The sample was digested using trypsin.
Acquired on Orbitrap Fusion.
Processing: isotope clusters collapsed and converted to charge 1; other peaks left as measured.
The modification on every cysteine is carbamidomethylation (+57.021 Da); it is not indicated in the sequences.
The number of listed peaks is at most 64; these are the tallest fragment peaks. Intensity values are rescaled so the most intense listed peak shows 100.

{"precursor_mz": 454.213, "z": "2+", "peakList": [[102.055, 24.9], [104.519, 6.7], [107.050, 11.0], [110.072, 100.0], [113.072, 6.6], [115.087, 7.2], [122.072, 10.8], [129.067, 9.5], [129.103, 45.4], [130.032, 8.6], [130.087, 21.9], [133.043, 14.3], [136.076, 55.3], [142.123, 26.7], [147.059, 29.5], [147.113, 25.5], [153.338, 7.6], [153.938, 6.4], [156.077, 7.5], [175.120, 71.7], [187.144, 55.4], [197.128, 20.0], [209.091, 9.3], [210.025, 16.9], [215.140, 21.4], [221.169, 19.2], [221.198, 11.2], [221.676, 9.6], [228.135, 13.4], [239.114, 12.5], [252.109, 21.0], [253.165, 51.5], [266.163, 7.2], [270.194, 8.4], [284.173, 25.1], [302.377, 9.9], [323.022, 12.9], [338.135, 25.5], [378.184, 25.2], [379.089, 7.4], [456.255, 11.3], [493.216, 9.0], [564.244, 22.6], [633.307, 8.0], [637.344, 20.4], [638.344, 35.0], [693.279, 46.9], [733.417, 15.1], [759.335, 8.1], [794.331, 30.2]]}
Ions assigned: 147.113 is y1; 378.184 is y3; 493.216 is y4; 564.244 is y5; 693.279 is y6; 794.331 is y7; 215.140 is b2; 129.103 is y1-H2O; 130.087 is y1-NH3; 197.128 is b2-H2O; 187.144 is a2; 102.055 is imm(E); 133.043 is imm(C(cam))
Possible peptides:
1. ITEADCAK | 99%
PTMs: only the fixed ones
Elemental formula: C36H62N10O15S
Theoretical neutral mass: 906.4117 Da
Matched intensity: 33%
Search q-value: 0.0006
Measured neutral mass: 906.411 Da
Residues the ladder does not order: C6-A7